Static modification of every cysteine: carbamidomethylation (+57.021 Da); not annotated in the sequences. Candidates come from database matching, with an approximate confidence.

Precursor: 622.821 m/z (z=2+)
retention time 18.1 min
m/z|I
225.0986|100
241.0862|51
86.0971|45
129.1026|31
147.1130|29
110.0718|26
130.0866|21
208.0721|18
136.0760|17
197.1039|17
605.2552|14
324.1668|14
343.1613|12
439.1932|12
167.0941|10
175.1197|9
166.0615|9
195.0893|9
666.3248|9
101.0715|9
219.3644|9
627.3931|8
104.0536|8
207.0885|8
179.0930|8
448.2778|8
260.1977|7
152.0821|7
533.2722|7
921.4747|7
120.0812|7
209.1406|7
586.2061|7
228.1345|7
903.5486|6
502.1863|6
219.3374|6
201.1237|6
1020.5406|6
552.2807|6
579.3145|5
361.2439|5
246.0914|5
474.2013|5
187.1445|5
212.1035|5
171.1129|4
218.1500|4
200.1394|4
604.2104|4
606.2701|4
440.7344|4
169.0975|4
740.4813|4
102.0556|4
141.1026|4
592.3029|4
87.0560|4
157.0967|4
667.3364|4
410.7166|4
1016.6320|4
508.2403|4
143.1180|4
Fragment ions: immonium L/I 86.10 | immonium N 87.06 | immonium M 104.05 | immonium H 110.07 | y1-H2O 129.10 | y1-NH3 130.09 | y1 147.11 | a2 197.10 | int IN-CO 200.14 | b2-H2O 207.09 | b2 225.10 | int IN 228.13 | int NM 246.09 | y2 260.20 | b3 324.17 | int DIN 343.16 | y3 361.24 | b4 439.19 | y4 448.28 | int DINM 474.20 | b5 552.28 | y5 579.31 | b6 666.32 | y8 921.47 | y9 1020.54
Putative peptide: SHVDINMSTIK - 99%
PTMs: none; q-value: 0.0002; From protein: rRNA biogenesis protein RRP5 (RRP5, Q05022); Residues: 1076-1086; Organism: Saccharomyces cerevisiae; Precursor neutral mass: 1243.627 Da; Stretches of unproven order: S1-H2

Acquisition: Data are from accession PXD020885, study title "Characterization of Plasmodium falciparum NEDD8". The sample analysed here came from Saccharomyces cerevisiae. Conditions of this sample: strain: BY4741; material: anti-HA immunoprecipitate of cell lysate; genotype: rub1 deletion expressing HA-tagged P. falciparum NEDD8; treatment: anti-HA immunoprecipitation; medium: YPD; extract: in-gel tryptic digest. Digestion protease: trypsin. Recorded with HCD fragmentation (instrument: Q Exactive HF).